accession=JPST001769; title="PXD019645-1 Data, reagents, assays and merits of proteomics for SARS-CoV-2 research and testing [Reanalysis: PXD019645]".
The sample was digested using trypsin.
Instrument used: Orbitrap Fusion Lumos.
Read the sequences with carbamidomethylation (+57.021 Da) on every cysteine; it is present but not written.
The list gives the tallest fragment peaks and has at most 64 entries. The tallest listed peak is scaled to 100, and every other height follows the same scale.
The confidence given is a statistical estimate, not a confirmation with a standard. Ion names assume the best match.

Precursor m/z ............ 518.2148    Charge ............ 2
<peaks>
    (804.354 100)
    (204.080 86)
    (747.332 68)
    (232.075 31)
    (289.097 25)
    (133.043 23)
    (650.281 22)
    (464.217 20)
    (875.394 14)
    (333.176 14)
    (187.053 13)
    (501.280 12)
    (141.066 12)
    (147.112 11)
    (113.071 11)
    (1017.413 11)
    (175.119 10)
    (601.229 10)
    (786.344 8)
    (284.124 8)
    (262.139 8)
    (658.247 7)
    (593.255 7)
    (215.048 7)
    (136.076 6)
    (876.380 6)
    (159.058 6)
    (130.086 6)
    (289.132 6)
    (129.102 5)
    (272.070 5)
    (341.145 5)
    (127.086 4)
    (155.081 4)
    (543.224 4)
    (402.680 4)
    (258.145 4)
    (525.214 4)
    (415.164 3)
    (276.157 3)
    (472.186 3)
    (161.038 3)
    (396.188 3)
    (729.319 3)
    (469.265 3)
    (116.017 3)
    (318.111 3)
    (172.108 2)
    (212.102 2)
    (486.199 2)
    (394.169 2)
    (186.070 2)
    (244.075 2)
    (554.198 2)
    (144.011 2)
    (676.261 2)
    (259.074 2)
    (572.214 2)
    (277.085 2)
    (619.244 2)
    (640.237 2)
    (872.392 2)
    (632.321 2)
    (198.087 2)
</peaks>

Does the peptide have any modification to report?
None.

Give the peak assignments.
127.086 [internal GP-CO], 129.102 [y1-H2O], 130.086 [y1-NH3], 133.043 [a1], 147.112 [y1], 155.081 [internal GP], 204.080 [a2], 212.102 [internal GPG], 232.075 [b2], 262.139 [y2], 284.124 [internal PGE], 289.097 [b3], 318.111 [internal GEM], 333.176 [y3], 341.145 [internal GPGE], 394.169 [y8-NH3++], 402.680 [y8++], 415.164 [internal PGEM], 464.217 [y4], 486.199 [internal PGEMA], 554.198 [b6-H2O], 572.214 [b6], 593.255 [y5], 601.229 [internal PGEMAD], 650.281 [y6], 729.319 [y7-H2O], 747.332 [y7], 786.344 [y8-H2O], 804.354 [y8], 875.394 [y9]

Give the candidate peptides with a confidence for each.
CAGPGEMADK (prob. 99%)

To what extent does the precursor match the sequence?
The calculated m/z is 518.2153, so the error is -1.0 ppm.

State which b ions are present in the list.
b2, b3 and b6.

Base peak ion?
For m/z 804.354, the assignment is y8: the last 8 residues (GPGEMADK), charge 1+.